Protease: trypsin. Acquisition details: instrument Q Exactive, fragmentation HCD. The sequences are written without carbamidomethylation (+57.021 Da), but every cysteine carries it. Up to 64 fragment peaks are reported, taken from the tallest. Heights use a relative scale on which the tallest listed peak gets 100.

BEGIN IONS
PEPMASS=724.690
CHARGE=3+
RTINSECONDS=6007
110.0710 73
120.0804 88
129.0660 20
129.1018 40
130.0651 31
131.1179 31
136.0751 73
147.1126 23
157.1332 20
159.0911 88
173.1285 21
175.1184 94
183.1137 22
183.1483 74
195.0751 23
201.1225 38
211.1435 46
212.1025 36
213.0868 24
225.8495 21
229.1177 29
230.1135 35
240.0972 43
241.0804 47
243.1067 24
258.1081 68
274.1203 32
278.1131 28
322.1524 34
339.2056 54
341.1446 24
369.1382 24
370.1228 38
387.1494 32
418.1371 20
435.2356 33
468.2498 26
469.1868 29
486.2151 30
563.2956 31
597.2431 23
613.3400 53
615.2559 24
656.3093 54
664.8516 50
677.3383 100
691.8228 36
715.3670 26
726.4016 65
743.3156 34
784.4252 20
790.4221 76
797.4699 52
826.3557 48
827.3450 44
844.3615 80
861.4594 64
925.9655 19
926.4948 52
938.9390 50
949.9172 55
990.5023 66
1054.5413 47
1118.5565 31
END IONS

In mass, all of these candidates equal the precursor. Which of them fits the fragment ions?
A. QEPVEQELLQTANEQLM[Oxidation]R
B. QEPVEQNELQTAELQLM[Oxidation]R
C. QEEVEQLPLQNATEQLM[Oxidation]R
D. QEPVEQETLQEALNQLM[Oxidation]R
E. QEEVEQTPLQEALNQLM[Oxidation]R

E. b and y ions that find a matching peak: 5 for A, 5 for B, 10 for C, 10 for D and 17 for E.

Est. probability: 99%
Peaks accounted for:
- 175.1184: y1 +R
- 322.1524: y2 +M[Oxidation]
- 435.2356: y3 +L
- 563.2956: y4 +Q
- 677.3383: y5 +N
- 790.4221: y6 +L
- 861.4594: y7 +A
- 990.5023: y8 +E
- 1118.5565: y9 +Q
- 664.8516: y11++ +PL
- 715.3670: y12++ +T
- 258.1081: b2 +QE
- 387.1494: b3 +E
- 486.2151: b4 +V
- 615.2559: b5 +E
- 743.3156: b6 +Q
- 844.3615: b7 +T
- 613.3400: y5-CH4SO
- 240.0972: b2-H2O
- 241.0804: b2-NH3
- 369.1382: b3-H2O
- 370.1228: b3-NH3
- 469.1868: b4-NH3
- 597.2431: b5-H2O
- 826.3557: b7-H2O
- 827.3450: b7-NH3
- 230.1135: a2
- 183.1483: internal-PL-CO
- 201.1225: internal-EV-CO
- 211.1435: internal-PL
- 229.1177: internal-EV
- 243.1067: internal-NQ